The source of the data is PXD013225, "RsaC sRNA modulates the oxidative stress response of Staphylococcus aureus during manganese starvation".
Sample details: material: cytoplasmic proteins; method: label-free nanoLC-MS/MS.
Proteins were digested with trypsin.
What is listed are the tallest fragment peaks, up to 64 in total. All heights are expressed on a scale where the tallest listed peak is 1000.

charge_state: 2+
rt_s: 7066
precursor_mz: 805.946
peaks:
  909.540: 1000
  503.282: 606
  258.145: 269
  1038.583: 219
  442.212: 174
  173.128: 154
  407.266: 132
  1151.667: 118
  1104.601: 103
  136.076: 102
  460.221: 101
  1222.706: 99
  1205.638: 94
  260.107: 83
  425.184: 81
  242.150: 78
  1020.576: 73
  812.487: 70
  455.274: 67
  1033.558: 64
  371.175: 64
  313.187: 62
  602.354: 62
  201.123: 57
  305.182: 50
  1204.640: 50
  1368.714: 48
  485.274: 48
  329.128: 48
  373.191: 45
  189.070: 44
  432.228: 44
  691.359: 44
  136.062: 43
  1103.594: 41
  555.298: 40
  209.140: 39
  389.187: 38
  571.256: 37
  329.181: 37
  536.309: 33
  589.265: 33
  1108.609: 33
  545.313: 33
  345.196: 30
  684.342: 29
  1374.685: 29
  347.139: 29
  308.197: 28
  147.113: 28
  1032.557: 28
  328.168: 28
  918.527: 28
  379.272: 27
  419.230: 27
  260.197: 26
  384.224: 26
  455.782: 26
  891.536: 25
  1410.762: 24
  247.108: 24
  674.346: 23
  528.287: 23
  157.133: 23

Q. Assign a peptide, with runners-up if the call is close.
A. SIGMAIEPPLVPTTGK
Confidence: confident

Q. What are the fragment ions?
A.
y9 909.540
y5 503.282
b3 258.145
y10 1038.583
b5-H2O 442.212
a2 173.128
int(PPLV) 407.266
y11 1151.667
b5 460.221
y12 1222.706
int(GMA) 260.107
y10-H2O 1020.576
y8 812.487
y9++ 455.274
b4-H2O 371.175
y6 602.354
b2 201.123
y3 305.182
y5-H2O 485.274
int(IGMA) 373.191
int(GM) 189.070
a5 432.228
b6-H2O 555.298
b4 389.187
b11 1108.609
b7-H2O 684.342
int(PPL) 308.197
y1 147.113
y9-H2O 891.536
y14 1410.762

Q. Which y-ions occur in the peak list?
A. y1, y3, y5, y6, y8, y9, y10, y11, y12 and y14.

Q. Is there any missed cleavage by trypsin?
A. No site was missed.

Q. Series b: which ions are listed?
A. b2, b3, b4, b5 and b11.